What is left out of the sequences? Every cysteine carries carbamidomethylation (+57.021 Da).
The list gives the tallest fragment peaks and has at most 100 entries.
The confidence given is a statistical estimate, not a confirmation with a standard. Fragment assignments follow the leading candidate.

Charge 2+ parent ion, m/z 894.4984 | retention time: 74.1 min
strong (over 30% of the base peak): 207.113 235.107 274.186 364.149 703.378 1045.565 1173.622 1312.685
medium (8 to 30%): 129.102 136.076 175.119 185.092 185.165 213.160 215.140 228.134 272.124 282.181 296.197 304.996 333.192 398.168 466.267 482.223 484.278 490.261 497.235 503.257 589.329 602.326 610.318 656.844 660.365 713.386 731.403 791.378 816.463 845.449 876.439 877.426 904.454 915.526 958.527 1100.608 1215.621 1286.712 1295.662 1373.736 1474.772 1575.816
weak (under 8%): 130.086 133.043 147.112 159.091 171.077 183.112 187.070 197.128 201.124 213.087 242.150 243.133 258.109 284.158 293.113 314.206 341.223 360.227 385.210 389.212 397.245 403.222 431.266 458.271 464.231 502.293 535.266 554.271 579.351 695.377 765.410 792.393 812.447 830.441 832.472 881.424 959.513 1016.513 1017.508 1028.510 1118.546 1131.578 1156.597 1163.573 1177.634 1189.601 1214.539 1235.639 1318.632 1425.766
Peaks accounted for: 175.12 y1 +R, 274.19 y2 +V, 389.21 y3 +D, 490.26 y4 +T, 589.33 y5 +V, 660.37 y6 +A, 731.40 y7 +A, 845.45 y8 +N, 958.53 y9 +L, 1045.57 y10 +S, 1173.62 y11 +Q, 1286.71 y12 +L, 1373.74 y13 +S, 1474.77 y14 +T, 1575.82 y15 +T, 213.16 b2 +VI, 314.21 b3 +T, 502.29 b5 +TS, 713.39 y7-18, 1156.60 y11-17, 296.20 b3-18, 397.25 b4-18, 484.28 b5-18, 812.45 b8-18, 185.17 a2, 242.15 int(AAV)
Best match: VITTSLQSLNAAVTDVR
P(correct): 0.99
Modifications: none
Cleavages seen: 15 of 16
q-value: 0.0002
Measured neutral mass: 1786.982 Da
Stretches of unproven order: V1-I2

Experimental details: The peptides come from proteins digested with trypsin. Fragmentation: HCD; instrument: Q Exactive HF-X.